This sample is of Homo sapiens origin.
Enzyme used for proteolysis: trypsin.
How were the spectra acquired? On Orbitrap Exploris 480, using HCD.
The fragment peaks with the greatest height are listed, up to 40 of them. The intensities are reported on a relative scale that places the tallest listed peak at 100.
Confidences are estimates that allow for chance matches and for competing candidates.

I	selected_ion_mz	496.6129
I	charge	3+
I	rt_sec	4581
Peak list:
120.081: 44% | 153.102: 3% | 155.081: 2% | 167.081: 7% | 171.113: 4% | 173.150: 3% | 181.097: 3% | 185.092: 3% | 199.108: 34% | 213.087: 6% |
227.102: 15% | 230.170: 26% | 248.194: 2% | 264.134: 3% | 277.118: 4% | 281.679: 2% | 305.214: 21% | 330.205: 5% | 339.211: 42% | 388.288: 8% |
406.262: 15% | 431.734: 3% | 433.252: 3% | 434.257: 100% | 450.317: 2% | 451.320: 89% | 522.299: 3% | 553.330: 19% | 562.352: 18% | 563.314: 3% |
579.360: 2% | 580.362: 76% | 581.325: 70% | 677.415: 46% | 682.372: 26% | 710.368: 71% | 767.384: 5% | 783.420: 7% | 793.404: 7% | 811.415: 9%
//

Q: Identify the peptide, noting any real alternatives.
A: (tmtpro)-EFETPEK(tmtpro) 0.99

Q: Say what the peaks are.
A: immonium F = 120.081, int. TP-CO = 171.113, int. TP-H2O = 181.097, int. TP = 199.108, int. PE = 227.102, int. FE = 277.118, y(2)-H2O^2+ = 281.679, whole tag = 305.214, y(3)-H2O^2+ = 330.205, y(3)^2+ = 339.211, a(1) = 406.262, b(1) = 434.257, y(1) = 451.320, a(2) = 553.330, y(2)-H2O = 562.352, b(2)-H2O = 563.314, y(2) = 580.362, b(2) = 581.325, y(3) = 677.415, a(3) = 682.372, b(3) = 710.368, a(4) = 783.420, b(4)-H2O = 793.404, b(4) = 811.415

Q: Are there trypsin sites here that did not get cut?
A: No, none.

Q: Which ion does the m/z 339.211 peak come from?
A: The m/z 339.211 peak is y(3)^2+, meaning the last 3 residues (PEK), charge 2+.